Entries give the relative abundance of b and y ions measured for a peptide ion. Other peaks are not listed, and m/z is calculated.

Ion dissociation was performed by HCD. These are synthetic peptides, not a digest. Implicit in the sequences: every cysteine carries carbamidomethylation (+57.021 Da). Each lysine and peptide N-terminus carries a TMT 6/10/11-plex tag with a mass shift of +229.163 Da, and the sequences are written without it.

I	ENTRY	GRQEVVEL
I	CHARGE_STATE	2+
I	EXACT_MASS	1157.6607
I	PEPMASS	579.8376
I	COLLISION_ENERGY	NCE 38
mz | Rel. Int. | label
:-: | :-: | :-:
132.102 | 14 | y1
261.145 | 5 | y2
287.192 | 2 | b1
350.701 | 100 | b4++
360.213 | 3 | y3
400.235 | 61 | b5++
443.293 | 7 | b2
449.769 | 57 | b6++
459.281 | 3 | y4
514.290 | 99 | b7++
700.394 | 16 | b4
799.462 | 18 | b5
898.531 | 11 | b6
1027.573 | 5 | b7

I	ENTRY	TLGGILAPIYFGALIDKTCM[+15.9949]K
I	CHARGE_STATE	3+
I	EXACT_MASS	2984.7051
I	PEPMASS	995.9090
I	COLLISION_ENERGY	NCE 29
mz | Rel. Int. | label
:-: | :-: | :-:
331.218 | 22 | b1
376.276 | 12 | y1
444.302 | 18 | b2
501.323 | 8 | b3
523.311 | 4 | y2
558.345 | 14 | b4
571.327 | 60 | y5++
628.841 | 6 | y6++
671.429 | 36 | b5
683.342 | 4 | y3
685.383 | 6 | y7++
741.925 | 8 | y8++
777.443 | 4 | y9++
784.389 | 4 | y4
784.513 | 42 | b6
805.954 | 10 | y10++
855.550 | 100 | b7
879.488 | 8 | y11++
1065.687 | 20 | b9
1066.088 | 42 | y14++
1141.647 | 8 | y5
1152.193 | 4 | b18++
1158.149 | 20 | y16++
1214.691 | 2 | y17++
1228.750 | 12 | b10
1232.208 | 4 | b19++
1243.202 | 8 | y18++
1256.674 | 16 | y6
1271.713 | 14 | y19++
1328.255 | 10 | y20++
1369.758 | 10 | y7
1375.819 | 6 | b11
1432.840 | 2 | b12
1482.842 | 4 | y8
1503.877 | 4 | b13
1610.901 | 8 | y10
1616.961 | 2 | b14
1730.045 | 2 | b15
1757.969 | 2 | y11
1845.072 | 16 | b16

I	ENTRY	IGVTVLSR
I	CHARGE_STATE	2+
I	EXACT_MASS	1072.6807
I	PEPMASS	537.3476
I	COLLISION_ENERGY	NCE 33
mz | Rel. Int. | label
:-: | :-: | :-:
175.119 | 85 | y1
262.151 | 9 | y2
343.254 | 57 | b1
375.235 | 7 | y3
400.276 | 17 | b2
474.303 | 5 | y4
499.344 | 28 | b3
575.351 | 18 | y5
600.392 | 52 | b4
674.420 | 8 | y6
699.460 | 90 | b5
731.441 | 100 | y7
812.544 | 47 | b6
899.576 | 34 | b7

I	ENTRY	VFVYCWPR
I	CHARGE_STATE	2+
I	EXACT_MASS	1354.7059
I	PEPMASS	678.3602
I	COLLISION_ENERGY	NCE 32
mz | Rel. Int. | label
:-: | :-: | :-:
175.119 | 17 | y1
272.172 | 24 | y2
329.239 | 66 | b1
458.251 | 9 | y3
476.307 | 29 | b2
575.375 | 37 | b3
618.282 | 7 | y4
738.439 | 35 | b4
781.345 | 26 | y5
880.413 | 26 | y6
898.469 | 66 | b5
1027.482 | 100 | y7
1084.549 | 30 | b6

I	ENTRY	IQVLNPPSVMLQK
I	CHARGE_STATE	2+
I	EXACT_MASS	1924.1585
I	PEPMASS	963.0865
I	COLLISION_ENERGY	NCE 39
mz | Rel. Int. | label
:-: | :-: | :-:
343.254 | 51 | b1
376.276 | 35 | y1
471.313 | 100 | b2
504.334 | 26 | y2
516.310 | 1 | y7++
564.836 | 12 | y8++
570.381 | 65 | b3
617.418 | 19 | y3
683.465 | 42 | b4
748.459 | 18 | y4
797.508 | 55 | b5
847.527 | 5 | y5
894.561 | 2 | b6
934.559 | 5 | y6
1031.612 | 15 | y7
1078.646 | 1 | b8
1128.665 | 56 | y8
1242.708 | 8 | y9
1355.792 | 4 | y10
1454.860 | 1 | y11

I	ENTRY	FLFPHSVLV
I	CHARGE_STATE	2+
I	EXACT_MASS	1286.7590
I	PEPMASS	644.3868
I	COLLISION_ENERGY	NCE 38
mz | Rel. Int. | label
:-: | :-: | :-:
231.170 | 6 | y2
377.239 | 7 | b1
436.255 | 55 | b5++
479.771 | 68 | b6++
490.323 | 28 | b2
529.305 | 6 | b7++
585.847 | 2 | b8++
637.391 | 100 | b3
651.382 | 1 | y6
734.444 | 9 | b4
871.503 | 3 | b5

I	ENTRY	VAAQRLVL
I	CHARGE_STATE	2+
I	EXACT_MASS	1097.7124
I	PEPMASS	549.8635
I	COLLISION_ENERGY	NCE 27
mz | Rel. Int. | label
:-: | :-: | :-:
132.102 | 2 | y1
231.170 | 12 | y2
329.239 | 43 | b1
378.240 | 50 | b5++
400.276 | 12 | b2
434.782 | 22 | b6++
471.313 | 11 | b3
484.316 | 100 | b7++
599.371 | 5 | b4
699.451 | 6 | y6
770.488 | 27 | y7